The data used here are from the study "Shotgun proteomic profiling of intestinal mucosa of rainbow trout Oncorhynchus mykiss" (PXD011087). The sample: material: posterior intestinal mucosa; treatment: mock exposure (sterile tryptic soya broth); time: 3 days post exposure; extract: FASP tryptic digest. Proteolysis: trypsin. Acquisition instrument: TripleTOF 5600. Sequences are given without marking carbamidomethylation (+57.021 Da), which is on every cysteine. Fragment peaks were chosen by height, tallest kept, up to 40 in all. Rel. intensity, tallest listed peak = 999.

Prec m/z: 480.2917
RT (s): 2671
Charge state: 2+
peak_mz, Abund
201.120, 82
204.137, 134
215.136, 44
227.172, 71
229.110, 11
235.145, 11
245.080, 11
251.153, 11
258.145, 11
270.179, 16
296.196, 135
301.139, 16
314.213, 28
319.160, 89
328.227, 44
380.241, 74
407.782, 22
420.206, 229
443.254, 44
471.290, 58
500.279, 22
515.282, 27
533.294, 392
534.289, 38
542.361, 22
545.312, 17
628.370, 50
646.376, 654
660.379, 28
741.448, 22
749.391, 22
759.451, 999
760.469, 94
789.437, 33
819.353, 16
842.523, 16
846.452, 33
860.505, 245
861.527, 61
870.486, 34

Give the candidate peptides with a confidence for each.
VTILITDGK (prob. 99%)

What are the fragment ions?
204.137  y2
319.160  y3
420.206  y4
533.294  y5
646.376  y6
759.451  y7
380.241  y7(2+)
860.505  y8
201.120  b2
314.213  b3
515.282  y5-H2O
258.145  y5-H2O(2+)
628.370  y6-H2O
741.448  y7-H2O
296.196  b3-H2O
471.290  p-H2O(2+)

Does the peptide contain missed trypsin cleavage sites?
No, none.

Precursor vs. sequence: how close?
Calculated m/z: 480.2922; error: -1.1 ppm.